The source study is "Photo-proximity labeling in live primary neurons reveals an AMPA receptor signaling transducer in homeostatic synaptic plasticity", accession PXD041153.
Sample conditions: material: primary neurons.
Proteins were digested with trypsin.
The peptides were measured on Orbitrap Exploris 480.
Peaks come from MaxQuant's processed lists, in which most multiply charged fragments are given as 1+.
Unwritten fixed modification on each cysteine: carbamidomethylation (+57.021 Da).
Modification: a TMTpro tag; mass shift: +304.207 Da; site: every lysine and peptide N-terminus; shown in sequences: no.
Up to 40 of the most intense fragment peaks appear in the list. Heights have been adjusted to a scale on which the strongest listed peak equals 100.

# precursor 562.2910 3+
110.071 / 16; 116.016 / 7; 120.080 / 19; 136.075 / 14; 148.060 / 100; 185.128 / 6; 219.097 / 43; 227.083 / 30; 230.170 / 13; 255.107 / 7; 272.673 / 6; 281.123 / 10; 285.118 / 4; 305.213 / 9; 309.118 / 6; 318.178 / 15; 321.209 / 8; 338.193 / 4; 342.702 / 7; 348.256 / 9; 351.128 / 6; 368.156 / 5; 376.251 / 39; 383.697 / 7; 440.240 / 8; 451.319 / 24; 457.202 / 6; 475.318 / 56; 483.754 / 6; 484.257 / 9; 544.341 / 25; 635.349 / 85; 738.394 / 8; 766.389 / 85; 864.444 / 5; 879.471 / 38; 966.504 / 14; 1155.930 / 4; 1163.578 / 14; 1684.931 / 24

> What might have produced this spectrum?
AVCMLSNTTAIAE, very high, 99%

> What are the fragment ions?
y1 at 148.060, y2 at 219.097, b1 at 376.251, b2 at 475.318, b3 at 635.349, b4 at 766.389, b5 at 879.471, b6 at 966.504, b8-H2O at 1163.578, a1 at 348.256, a4 at 738.394, int AI at 185.128, intact tag at 305.213

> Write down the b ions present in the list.
b1, b2, b3, b4, b5 and b6.

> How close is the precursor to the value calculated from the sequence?
The m/z calculates to 562.2905, so the error is +0.9 ppm.

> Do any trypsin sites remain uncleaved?
None were missed.